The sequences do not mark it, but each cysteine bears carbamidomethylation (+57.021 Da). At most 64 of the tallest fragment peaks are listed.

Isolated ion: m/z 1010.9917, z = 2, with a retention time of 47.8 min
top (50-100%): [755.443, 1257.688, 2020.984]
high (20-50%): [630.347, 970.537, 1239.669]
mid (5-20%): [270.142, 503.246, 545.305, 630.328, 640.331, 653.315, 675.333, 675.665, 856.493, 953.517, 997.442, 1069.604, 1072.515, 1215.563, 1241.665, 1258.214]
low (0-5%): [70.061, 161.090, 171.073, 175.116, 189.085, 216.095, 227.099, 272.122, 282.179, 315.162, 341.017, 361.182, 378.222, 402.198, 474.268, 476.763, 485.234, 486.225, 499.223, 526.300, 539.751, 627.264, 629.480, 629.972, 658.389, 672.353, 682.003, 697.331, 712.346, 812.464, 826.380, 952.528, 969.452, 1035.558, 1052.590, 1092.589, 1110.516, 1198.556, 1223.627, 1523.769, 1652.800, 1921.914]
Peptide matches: {"VGDPETAQMGPLINHDAQK": "good"}
Modified residues: none | Formula: C85H137N25O30S | Error: +0.2 ppm | Matched intensity: 18% | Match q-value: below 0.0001 | Order taken from the database: G2-D3, T6-Q8, P11-I13, N14-K19
Marked peaks: 2020.98 p, 1092.59 y10, 1921.91 y18, 712.35 y6, 272.12 b3, 1523.77 y14, 1035.56 y9, 1223.63 y11, 1652.80 y15

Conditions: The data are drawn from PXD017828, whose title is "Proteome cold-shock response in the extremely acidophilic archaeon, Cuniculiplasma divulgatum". The sample was prepared from Cuniculiplasma divulgatum. Sample conditions: strain: S5 (JCM 30642T); material: cells; medium: modified DSMZ medium 88. The sample was digested using trypsin.